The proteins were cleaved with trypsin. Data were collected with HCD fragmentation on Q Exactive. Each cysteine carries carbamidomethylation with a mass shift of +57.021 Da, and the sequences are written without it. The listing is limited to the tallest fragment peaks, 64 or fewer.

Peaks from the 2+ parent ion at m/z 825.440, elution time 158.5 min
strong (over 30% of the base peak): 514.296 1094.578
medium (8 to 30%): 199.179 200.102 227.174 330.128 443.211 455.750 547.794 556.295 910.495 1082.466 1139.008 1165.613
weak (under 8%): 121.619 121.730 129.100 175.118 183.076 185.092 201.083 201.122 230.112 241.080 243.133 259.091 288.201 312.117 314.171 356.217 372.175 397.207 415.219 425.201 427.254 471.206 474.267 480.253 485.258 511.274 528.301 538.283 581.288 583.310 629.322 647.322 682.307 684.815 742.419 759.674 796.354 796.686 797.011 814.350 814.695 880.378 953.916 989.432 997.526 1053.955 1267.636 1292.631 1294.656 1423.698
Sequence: none found